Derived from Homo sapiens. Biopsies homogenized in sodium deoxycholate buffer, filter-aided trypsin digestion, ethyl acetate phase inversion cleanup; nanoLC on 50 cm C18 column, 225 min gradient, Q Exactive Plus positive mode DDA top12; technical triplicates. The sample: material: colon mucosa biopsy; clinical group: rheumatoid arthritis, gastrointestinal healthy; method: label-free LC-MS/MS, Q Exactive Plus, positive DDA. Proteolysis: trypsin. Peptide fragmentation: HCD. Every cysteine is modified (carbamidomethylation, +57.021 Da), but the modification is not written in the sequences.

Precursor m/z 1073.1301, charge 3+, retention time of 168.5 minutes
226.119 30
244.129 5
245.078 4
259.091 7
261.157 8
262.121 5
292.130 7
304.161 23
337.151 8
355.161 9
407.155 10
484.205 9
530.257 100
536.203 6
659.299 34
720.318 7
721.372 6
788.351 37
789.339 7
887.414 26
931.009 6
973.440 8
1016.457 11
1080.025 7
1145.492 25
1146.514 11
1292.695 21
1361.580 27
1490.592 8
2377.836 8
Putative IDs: {"YQDEVFGGFVTEPQEESEEEVEEPEER via the M+1 peak": "90%"}
Modifications: none
Elemental formula: C138H198N32O57
Theoretical neutral mass: 3215.3579 Da
Share of listed intensity explained: 80%
Taxon: Homo sapiens
Measured neutral mass: 3216.368 Da (M+1 peak)
Peak assignments: y4+ = 530.257, y6+ = 788.351, y5+ = 659.299, PQ internal = 226.119, y11+ = 1361.580, y7+ = 887.414, y9+ = 1145.492, y2+ = 304.161, y8+ = 1016.457, b3+ = 407.155, EPQ internal = 355.161, EPQE internal = 484.205, EPQ-H2O internal = 337.151, y12+ = 1490.592, b2+ = 292.130, EE internal = 259.091, b4+ = 536.203, FGG internal = 262.121, DE internal = 245.078